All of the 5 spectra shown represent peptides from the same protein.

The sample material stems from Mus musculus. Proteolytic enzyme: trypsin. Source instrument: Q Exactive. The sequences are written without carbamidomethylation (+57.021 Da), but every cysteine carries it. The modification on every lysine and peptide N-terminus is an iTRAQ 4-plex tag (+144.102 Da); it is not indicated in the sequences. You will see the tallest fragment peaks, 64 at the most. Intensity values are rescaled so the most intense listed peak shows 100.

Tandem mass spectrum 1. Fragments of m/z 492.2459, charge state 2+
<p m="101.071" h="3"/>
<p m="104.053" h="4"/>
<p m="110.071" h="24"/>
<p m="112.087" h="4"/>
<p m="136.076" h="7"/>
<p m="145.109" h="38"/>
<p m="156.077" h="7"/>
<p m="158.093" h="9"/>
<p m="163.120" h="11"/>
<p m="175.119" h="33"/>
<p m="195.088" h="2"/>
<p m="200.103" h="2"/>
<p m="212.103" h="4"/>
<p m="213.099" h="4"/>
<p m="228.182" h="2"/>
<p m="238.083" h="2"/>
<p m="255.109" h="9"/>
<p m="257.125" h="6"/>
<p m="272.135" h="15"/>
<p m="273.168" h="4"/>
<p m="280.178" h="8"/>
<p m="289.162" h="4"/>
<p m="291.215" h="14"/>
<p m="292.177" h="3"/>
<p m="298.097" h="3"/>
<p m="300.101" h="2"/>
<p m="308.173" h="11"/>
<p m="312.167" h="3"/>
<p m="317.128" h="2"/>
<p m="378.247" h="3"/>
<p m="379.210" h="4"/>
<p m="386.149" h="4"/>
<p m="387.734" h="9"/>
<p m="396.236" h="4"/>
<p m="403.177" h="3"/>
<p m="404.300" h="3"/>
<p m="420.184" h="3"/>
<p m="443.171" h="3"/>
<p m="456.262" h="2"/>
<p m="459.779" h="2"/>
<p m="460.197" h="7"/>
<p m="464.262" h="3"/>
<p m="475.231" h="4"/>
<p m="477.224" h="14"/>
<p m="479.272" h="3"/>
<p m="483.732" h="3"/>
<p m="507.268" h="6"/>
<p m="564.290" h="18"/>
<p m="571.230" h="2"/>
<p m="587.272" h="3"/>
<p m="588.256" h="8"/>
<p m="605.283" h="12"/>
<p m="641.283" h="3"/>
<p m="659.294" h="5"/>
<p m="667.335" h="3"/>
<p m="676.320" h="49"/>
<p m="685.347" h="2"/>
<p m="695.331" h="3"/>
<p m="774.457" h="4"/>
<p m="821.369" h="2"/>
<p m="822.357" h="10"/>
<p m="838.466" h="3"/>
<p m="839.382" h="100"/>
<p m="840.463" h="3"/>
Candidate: YAQGMNR (0.99)
Fragment annotation:
<p m="101.071" h="3"/> immonium Q
<p m="104.053" h="4"/> immonium M
<p m="110.071" h="24"/> unassigned
<p m="112.087" h="4"/> immonium R-17
<p m="136.076" h="7"/> immonium Y
<p m="145.109" h="38"/> cleaved tag
<p m="156.077" h="7"/> unassigned
<p m="158.093" h="9"/> y1-17
<p m="163.120" h="11"/> unassigned
<p m="175.119" h="33"/> y1
<p m="195.088" h="2"/> unassigned
<p m="200.103" h="2"/> internal AQ
<p m="212.103" h="4"/> unassigned
<p m="213.099" h="4"/> unassigned
<p m="228.182" h="2"/> unassigned
<p m="238.083" h="2"/> unassigned
<p m="255.109" h="9"/> unassigned
<p m="257.125" h="6"/> internal AQG
<p m="272.135" h="15"/> y2-17
<p m="273.168" h="4"/> unassigned
<p m="280.178" h="8"/> a1
<p m="289.162" h="4"/> y2
<p m="291.215" h="14"/> unassigned
<p m="292.177" h="3"/> unassigned
<p m="298.097" h="3"/> unassigned
<p m="300.101" h="2"/> unassigned
<p m="308.173" h="11"/> b1
<p m="312.167" h="3"/> unassigned
<p m="317.128" h="2"/> internal QGM
<p m="378.247" h="3"/> unassigned
<p m="379.210" h="4"/> b2
<p m="386.149" h="4"/> unassigned
<p m="387.734" h="9"/> unassigned
<p m="396.236" h="4"/> unassigned
<p m="403.177" h="3"/> y3-17
<p m="404.300" h="3"/> unassigned
<p m="420.184" h="3"/> unassigned
<p m="443.171" h="3"/> unassigned
<p m="456.262" h="2"/> unassigned
<p m="459.779" h="2"/> unassigned
<p m="460.197" h="7"/> y4-17
<p m="464.262" h="3"/> unassigned
<p m="475.231" h="4"/> unassigned
<p m="477.224" h="14"/> y4
<p m="479.272" h="3"/> a3
<p m="483.732" h="3"/> precursor-17(2+)
<p m="507.268" h="6"/> b3
<p m="564.290" h="18"/> b4
<p m="571.230" h="2"/> unassigned
<p m="587.272" h="3"/> unassigned
<p m="588.256" h="8"/> y5-17
<p m="605.283" h="12"/> y5
<p m="641.283" h="3"/> unassigned
<p m="659.294" h="5"/> y6-17
<p m="667.335" h="3"/> a5
<p m="676.320" h="49"/> y6
<p m="685.347" h="2"/> unassigned
<p m="695.331" h="3"/> b5
<p m="774.457" h="4"/> unassigned
<p m="821.369" h="2"/> unassigned
<p m="822.357" h="10"/> unassigned
<p m="838.466" h="3"/> unassigned
<p m="839.382" h="100"/> unassigned
<p m="840.463" h="3"/> unassigned

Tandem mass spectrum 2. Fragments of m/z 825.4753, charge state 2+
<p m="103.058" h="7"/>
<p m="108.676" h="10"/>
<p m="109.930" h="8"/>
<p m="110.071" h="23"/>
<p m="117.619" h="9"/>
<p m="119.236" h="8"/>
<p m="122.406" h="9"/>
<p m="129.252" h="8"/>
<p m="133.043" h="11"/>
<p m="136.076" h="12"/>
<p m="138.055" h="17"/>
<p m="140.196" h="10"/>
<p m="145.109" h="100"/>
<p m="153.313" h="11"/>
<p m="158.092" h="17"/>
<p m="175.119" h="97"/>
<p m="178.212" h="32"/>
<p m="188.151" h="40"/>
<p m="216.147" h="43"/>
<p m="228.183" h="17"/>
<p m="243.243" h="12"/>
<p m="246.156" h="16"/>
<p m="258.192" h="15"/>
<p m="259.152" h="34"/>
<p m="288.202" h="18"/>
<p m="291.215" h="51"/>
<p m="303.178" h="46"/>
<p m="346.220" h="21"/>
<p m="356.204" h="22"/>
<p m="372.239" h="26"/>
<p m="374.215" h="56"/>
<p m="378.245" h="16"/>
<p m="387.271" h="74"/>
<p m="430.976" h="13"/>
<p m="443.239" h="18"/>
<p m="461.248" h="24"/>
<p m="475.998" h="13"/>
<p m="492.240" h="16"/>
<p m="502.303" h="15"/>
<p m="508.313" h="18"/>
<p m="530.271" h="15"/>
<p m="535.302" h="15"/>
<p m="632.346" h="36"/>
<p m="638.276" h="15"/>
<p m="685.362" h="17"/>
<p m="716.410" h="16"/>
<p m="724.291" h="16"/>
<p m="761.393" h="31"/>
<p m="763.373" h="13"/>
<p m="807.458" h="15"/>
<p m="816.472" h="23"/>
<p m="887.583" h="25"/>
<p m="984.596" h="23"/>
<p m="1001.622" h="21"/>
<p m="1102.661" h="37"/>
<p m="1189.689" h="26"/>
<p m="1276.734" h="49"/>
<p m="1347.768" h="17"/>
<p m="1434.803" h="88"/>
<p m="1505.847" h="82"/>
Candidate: ASASSTNLKDVLR (0.99)
Fragment annotation:
<p m="103.058" h="7"/> unassigned
<p m="108.676" h="10"/> unassigned
<p m="109.930" h="8"/> unassigned
<p m="110.071" h="23"/> unassigned
<p m="117.619" h="9"/> unassigned
<p m="119.236" h="8"/> unassigned
<p m="122.406" h="9"/> unassigned
<p m="129.252" h="8"/> unassigned
<p m="133.043" h="11"/> unassigned
<p m="136.076" h="12"/> unassigned
<p m="138.055" h="17"/> unassigned
<p m="140.196" h="10"/> unassigned
<p m="145.109" h="100"/> cleaved tag
<p m="153.313" h="11"/> unassigned
<p m="158.092" h="17"/> y1-17
<p m="175.119" h="97"/> y1
<p m="178.212" h="32"/> unassigned
<p m="188.151" h="40"/> a1
<p m="216.147" h="43"/> b1
<p m="228.183" h="17"/> unassigned
<p m="243.243" h="12"/> unassigned
<p m="246.156" h="16"/> unassigned
<p m="258.192" h="15"/> unassigned
<p m="259.152" h="34"/> unassigned
<p m="288.202" h="18"/> y2
<p m="291.215" h="51"/> unassigned
<p m="303.178" h="46"/> b2
<p m="346.220" h="21"/> a3
<p m="356.204" h="22"/> b3-18
<p m="372.239" h="26"/> unassigned
<p m="374.215" h="56"/> b3
<p m="378.245" h="16"/> unassigned
<p m="387.271" h="74"/> y3
<p m="430.976" h="13"/> unassigned
<p m="443.239" h="18"/> b4-18
<p m="461.248" h="24"/> b4
<p m="475.998" h="13"/> unassigned
<p m="492.240" h="16"/> unassigned
<p m="502.303" h="15"/> y4
<p m="508.313" h="18"/> unassigned
<p m="530.271" h="15"/> b5-18
<p m="535.302" h="15"/> unassigned
<p m="632.346" h="36"/> b10(2+)
<p m="638.276" h="15"/> unassigned
<p m="685.362" h="17"/> unassigned
<p m="716.410" h="16"/> unassigned
<p m="724.291" h="16"/> unassigned
<p m="761.393" h="31"/> unassigned
<p m="763.373" h="13"/> b7
<p m="807.458" h="15"/> unassigned
<p m="816.472" h="23"/> precursor-18(2+)
<p m="887.583" h="25"/> y6
<p m="984.596" h="23"/> y7-17
<p m="1001.622" h="21"/> y7
<p m="1102.661" h="37"/> y8
<p m="1189.689" h="26"/> y9
<p m="1276.734" h="49"/> y10
<p m="1347.768" h="17"/> y11
<p m="1434.803" h="88"/> y12
<p m="1505.847" h="82"/> unassigned

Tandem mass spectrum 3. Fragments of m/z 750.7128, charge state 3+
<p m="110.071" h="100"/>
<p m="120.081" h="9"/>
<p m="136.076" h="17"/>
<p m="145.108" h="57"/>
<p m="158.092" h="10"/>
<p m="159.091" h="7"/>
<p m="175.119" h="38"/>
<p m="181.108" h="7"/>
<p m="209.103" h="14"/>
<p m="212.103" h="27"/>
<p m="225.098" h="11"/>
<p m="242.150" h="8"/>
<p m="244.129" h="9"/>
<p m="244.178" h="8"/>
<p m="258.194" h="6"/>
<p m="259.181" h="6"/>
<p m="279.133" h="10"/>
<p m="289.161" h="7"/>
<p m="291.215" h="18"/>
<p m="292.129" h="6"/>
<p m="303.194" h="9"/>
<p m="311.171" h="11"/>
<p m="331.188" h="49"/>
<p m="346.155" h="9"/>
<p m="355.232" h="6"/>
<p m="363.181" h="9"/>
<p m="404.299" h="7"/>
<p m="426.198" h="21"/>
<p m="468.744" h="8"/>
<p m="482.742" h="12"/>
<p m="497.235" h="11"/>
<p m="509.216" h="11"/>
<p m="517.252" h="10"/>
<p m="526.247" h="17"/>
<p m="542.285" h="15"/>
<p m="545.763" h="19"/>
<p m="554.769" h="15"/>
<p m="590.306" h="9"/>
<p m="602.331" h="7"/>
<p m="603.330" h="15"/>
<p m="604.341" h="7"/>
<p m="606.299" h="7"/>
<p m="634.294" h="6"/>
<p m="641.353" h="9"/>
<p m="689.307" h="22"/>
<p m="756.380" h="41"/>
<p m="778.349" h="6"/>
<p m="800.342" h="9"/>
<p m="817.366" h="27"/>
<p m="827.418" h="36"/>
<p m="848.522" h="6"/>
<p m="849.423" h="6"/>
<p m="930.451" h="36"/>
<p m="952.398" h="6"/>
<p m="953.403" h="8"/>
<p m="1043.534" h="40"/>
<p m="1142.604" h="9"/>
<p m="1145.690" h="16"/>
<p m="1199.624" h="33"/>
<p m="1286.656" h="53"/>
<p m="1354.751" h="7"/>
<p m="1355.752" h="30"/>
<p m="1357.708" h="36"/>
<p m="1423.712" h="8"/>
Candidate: WPNVDAHSGVLLQYYGMR (0.99)
Fragment annotation:
<p m="110.071" h="100"/> immonium H
<p m="120.081" h="9"/> unassigned
<p m="136.076" h="17"/> immonium Y
<p m="145.108" h="57"/> cleaved tag
<p m="158.092" h="10"/> y1-17
<p m="159.091" h="7"/> immonium W
<p m="175.119" h="38"/> y1
<p m="181.108" h="7"/> internal AH-28
<p m="209.103" h="14"/> internal AH
<p m="212.103" h="27"/> internal PN
<p m="225.098" h="11"/> internal HS
<p m="242.150" h="8"/> internal LQ
<p m="244.129" h="9"/> internal SGV
<p m="244.178" h="8"/> unassigned
<p m="258.194" h="6"/> unassigned
<p m="259.181" h="6"/> unassigned
<p m="279.133" h="10"/> unassigned
<p m="289.161" h="7"/> unassigned
<p m="291.215" h="18"/> unassigned
<p m="292.129" h="6"/> internal QY
<p m="303.194" h="9"/> a1
<p m="311.171" h="11"/> internal PNV
<p m="331.188" h="49"/> b1
<p m="346.155" h="9"/> y3-17
<p m="355.232" h="6"/> internal LLQ
<p m="363.181" h="9"/> y3
<p m="404.299" h="7"/> unassigned
<p m="426.198" h="21"/> internal PNVD
<p m="468.744" h="8"/> unassigned
<p m="482.742" h="12"/> b7(2+)
<p m="497.235" h="11"/> internal PNVDA
<p m="509.216" h="11"/> y4-17
<p m="517.252" h="10"/> b8-18(2+)
<p m="526.247" h="17"/> y4
<p m="542.285" h="15"/> b3
<p m="545.763" h="19"/> b9-18(2+)
<p m="554.769" h="15"/> b9(2+)
<p m="590.306" h="9"/> unassigned
<p m="602.331" h="7"/> unassigned
<p m="603.330" h="15"/> unassigned
<p m="604.341" h="7"/> unassigned
<p m="606.299" h="7"/> unassigned
<p m="634.294" h="6"/> internal PNVDAH
<p m="641.353" h="9"/> b4
<p m="689.307" h="22"/> y5
<p m="756.380" h="41"/> b5
<p m="778.349" h="6"/> unassigned
<p m="800.342" h="9"/> y6-17
<p m="817.366" h="27"/> y6
<p m="827.418" h="36"/> b6
<p m="848.522" h="6"/> unassigned
<p m="849.423" h="6"/> unassigned
<p m="930.451" h="36"/> y7
<p m="952.398" h="6"/> unassigned
<p m="953.403" h="8"/> unassigned
<p m="1043.534" h="40"/> y8
<p m="1142.604" h="9"/> y9
<p m="1145.690" h="16"/> unassigned
<p m="1199.624" h="33"/> y10
<p m="1286.656" h="53"/> y11
<p m="1354.751" h="7"/> unassigned
<p m="1355.752" h="30"/> unassigned
<p m="1357.708" h="36"/> unassigned
<p m="1423.712" h="8"/> y12

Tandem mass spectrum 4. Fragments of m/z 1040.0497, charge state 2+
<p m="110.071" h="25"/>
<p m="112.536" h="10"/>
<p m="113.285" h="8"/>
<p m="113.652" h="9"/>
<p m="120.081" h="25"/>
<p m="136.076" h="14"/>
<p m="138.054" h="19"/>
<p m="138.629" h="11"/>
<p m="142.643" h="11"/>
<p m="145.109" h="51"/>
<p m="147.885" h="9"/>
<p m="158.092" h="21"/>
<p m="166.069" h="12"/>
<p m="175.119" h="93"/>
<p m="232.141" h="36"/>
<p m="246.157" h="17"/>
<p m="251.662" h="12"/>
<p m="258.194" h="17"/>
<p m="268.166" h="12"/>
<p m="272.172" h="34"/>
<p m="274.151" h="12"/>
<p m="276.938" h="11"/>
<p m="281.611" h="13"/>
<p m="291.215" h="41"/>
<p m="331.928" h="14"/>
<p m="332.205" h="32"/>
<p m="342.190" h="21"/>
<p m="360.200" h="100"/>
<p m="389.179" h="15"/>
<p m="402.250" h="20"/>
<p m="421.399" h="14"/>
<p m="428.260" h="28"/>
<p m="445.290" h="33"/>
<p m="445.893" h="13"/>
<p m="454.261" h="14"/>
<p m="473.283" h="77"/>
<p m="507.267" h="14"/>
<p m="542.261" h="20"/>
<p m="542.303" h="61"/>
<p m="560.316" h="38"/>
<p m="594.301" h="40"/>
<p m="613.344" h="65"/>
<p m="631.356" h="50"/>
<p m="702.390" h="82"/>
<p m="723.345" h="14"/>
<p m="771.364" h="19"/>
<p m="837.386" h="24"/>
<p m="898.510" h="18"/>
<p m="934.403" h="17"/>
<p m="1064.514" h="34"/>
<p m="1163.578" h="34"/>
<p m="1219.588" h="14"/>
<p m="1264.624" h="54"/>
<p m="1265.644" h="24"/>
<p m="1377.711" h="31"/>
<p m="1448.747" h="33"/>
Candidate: SQLSAAITVLNNESNFAR (0.99)
Fragment annotation:
<p m="110.071" h="25"/> unassigned
<p m="112.536" h="10"/> unassigned
<p m="113.285" h="8"/> unassigned
<p m="113.652" h="9"/> unassigned
<p m="120.081" h="25"/> immonium F
<p m="136.076" h="14"/> unassigned
<p m="138.054" h="19"/> unassigned
<p m="138.629" h="11"/> unassigned
<p m="142.643" h="11"/> unassigned
<p m="145.109" h="51"/> cleaved tag
<p m="147.885" h="9"/> unassigned
<p m="158.092" h="21"/> y1-17
<p m="166.069" h="12"/> unassigned
<p m="175.119" h="93"/> y1
<p m="232.141" h="36"/> b1
<p m="246.157" h="17"/> y2
<p m="251.662" h="12"/> unassigned
<p m="258.194" h="17"/> unassigned
<p m="268.166" h="12"/> unassigned
<p m="272.172" h="34"/> unassigned
<p m="274.151" h="12"/> unassigned
<p m="276.938" h="11"/> unassigned
<p m="281.611" h="13"/> unassigned
<p m="291.215" h="41"/> unassigned
<p m="331.928" h="14"/> unassigned
<p m="332.205" h="32"/> a2
<p m="342.190" h="21"/> b2-18
<p m="360.200" h="100"/> b2
<p m="389.179" h="15"/> unassigned
<p m="402.250" h="20"/> unassigned
<p m="421.399" h="14"/> unassigned
<p m="428.260" h="28"/> unassigned
<p m="445.290" h="33"/> a3
<p m="445.893" h="13"/> unassigned
<p m="454.261" h="14"/> unassigned
<p m="473.283" h="77"/> b3
<p m="507.267" h="14"/> y4
<p m="542.261" h="20"/> unassigned
<p m="542.303" h="61"/> b4-18
<p m="560.316" h="38"/> b4
<p m="594.301" h="40"/> y5
<p m="613.344" h="65"/> b5-18
<p m="631.356" h="50"/> b5
<p m="702.390" h="82"/> b6
<p m="723.345" h="14"/> y6
<p m="771.364" h="19"/> unassigned
<p m="837.386" h="24"/> y7
<p m="898.510" h="18"/> b8-18
<p m="934.403" h="17"/> y8-17
<p m="1064.514" h="34"/> y9
<p m="1163.578" h="34"/> y10
<p m="1219.588" h="14"/> unassigned
<p m="1264.624" h="54"/> y11
<p m="1265.644" h="24"/> unassigned
<p m="1377.711" h="31"/> y12
<p m="1448.747" h="33"/> y13

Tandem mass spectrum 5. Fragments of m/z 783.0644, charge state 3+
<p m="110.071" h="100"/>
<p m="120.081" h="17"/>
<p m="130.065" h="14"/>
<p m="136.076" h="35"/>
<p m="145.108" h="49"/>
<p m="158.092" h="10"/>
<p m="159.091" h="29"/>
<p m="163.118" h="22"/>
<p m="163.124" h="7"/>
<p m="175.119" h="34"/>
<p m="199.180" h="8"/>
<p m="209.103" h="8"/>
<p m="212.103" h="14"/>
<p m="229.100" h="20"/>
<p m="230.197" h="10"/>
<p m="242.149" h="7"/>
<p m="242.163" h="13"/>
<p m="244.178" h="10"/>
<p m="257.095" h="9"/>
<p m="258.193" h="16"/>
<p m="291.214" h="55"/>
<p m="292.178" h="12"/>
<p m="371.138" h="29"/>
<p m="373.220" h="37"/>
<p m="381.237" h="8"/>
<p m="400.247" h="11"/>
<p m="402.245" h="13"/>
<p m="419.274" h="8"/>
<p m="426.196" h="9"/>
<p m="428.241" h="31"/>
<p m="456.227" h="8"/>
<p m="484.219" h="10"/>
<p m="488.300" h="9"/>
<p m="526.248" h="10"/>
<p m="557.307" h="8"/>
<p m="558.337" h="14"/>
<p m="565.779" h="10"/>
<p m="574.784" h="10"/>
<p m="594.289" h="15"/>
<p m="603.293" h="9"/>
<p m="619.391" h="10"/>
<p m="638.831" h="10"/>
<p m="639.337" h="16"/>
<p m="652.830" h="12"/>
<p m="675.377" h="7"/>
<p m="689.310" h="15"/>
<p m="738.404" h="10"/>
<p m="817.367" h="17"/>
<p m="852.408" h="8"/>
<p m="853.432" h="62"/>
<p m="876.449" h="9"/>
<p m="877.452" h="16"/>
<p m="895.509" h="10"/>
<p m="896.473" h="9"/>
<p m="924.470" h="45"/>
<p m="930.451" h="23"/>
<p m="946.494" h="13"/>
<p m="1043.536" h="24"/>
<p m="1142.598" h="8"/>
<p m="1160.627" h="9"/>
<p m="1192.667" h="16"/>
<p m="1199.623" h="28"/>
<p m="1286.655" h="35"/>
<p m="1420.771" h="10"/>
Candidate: PWPNVDAHSGVLLQYYGMR (0.99)
Fragment annotation:
<p m="110.071" h="100"/> immonium H
<p m="120.081" h="17"/> unassigned
<p m="130.065" h="14"/> unassigned
<p m="136.076" h="35"/> immonium Y
<p m="145.108" h="49"/> cleaved tag
<p m="158.092" h="10"/> y1-17
<p m="159.091" h="29"/> immonium W
<p m="163.118" h="22"/> unassigned
<p m="163.124" h="7"/> unassigned
<p m="175.119" h="34"/> y1
<p m="199.180" h="8"/> unassigned
<p m="209.103" h="8"/> internal AH
<p m="212.103" h="14"/> internal PN
<p m="229.100" h="20"/> unassigned
<p m="230.197" h="10"/> unassigned
<p m="242.149" h="7"/> internal LQ
<p m="242.163" h="13"/> b1
<p m="244.178" h="10"/> unassigned
<p m="257.095" h="9"/> unassigned
<p m="258.193" h="16"/> unassigned
<p m="291.214" h="55"/> unassigned
<p m="292.178" h="12"/> unassigned
<p m="371.138" h="29"/> unassigned
<p m="373.220" h="37"/> unassigned
<p m="381.237" h="8"/> unassigned
<p m="400.247" h="11"/> a2
<p m="402.245" h="13"/> unassigned
<p m="419.274" h="8"/> unassigned
<p m="426.196" h="9"/> internal PNVD
<p m="428.241" h="31"/> b2
<p m="456.227" h="8"/> unassigned
<p m="484.219" h="10"/> unassigned
<p m="488.300" h="9"/> unassigned
<p m="526.248" h="10"/> y4
<p m="557.307" h="8"/> unassigned
<p m="558.337" h="14"/> unassigned
<p m="565.779" h="10"/> b9-18(2+)
<p m="574.784" h="10"/> b9(2+)
<p m="594.289" h="15"/> b10-18(2+)
<p m="603.293" h="9"/> b10(2+)
<p m="619.391" h="10"/> unassigned
<p m="638.831" h="10"/> unassigned
<p m="639.337" h="16"/> b4
<p m="652.830" h="12"/> b11(2+)
<p m="675.377" h="7"/> unassigned
<p m="689.310" h="15"/> y5
<p m="738.404" h="10"/> b5
<p m="817.367" h="17"/> y6
<p m="852.408" h="8"/> unassigned
<p m="853.432" h="62"/> b6
<p m="876.449" h="9"/> unassigned
<p m="877.452" h="16"/> unassigned
<p m="895.509" h="10"/> unassigned
<p m="896.473" h="9"/> a7
<p m="924.470" h="45"/> b7
<p m="930.451" h="23"/> y7
<p m="946.494" h="13"/> unassigned
<p m="1043.536" h="24"/> y8
<p m="1142.598" h="8"/> y9
<p m="1160.627" h="9"/> unassigned
<p m="1192.667" h="16"/> unassigned
<p m="1199.623" h="28"/> y10
<p m="1286.655" h="35"/> y11
<p m="1420.771" h="10"/> unassigned

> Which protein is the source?
Citrate synthase (Csl, Q80X68).

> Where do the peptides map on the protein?
ASASSTNLKDVLR (26-38), SQLSAAITVLNNESNFAR (166-183), YAQGMNR (185-191), PWPNVDAHSGVLLQYYGMR (397-415), WPNVDAHSGVLLQYYGMR (398-415).

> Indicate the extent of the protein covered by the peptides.
Of 466 residues, they cover 57 (12%).